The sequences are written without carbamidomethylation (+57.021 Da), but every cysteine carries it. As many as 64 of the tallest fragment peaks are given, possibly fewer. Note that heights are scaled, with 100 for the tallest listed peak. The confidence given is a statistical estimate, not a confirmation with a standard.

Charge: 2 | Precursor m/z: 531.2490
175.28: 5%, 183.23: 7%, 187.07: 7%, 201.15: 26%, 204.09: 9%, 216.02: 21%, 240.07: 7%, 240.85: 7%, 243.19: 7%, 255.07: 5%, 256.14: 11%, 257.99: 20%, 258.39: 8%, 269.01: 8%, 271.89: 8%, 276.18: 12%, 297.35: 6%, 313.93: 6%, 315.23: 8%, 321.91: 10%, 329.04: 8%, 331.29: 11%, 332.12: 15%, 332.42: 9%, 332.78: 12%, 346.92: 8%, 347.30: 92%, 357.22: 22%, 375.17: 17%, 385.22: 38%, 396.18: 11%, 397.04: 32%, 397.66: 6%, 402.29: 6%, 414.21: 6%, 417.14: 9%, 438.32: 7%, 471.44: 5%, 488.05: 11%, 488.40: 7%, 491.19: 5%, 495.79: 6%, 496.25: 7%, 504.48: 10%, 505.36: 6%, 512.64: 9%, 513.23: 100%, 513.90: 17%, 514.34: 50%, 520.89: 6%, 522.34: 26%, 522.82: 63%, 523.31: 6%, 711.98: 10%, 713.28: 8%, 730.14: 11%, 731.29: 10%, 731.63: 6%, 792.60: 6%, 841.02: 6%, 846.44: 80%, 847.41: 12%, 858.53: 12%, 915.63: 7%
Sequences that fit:
#1 SQDNEGVQGK, probability 99%
Modified residues: none; Chemical formula: C41H68N14O19; Monoisotopic mass: 1060.4785 Da; Error: +4.6 ppm; Bond coverage: 4 of 9; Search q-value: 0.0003; Observed mass: 1060.483 Da; Residues the ladder does not order: S1-Q2, N4-V7, G9-K10
Peak assignments: [(187.07, "y2-NH3"), (204.09, "y2"), (216.02, "b2"), (313.93, "b3-NH3"), (315.23, "y3-NH3"), (331.29, "b3"), (332.12, "y3"), (414.21, "y4-NH3"), (417.14, "a4"), (488.05, "y5 or y9²⁺"), (522.34, "parent-H2O²⁺"), (730.14, "b7"), (846.44, "y8"), (847.41, "y8+i")]

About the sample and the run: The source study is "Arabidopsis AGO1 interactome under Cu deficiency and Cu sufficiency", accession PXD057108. Sample from Arabidopsis thaliana. Peptides were generated by digestion with trypsin. Recorded with CID fragmentation (instrument: Orbitrap Fusion). Low-resolution MS/MS; allow 0.5 m/z on fragment masses.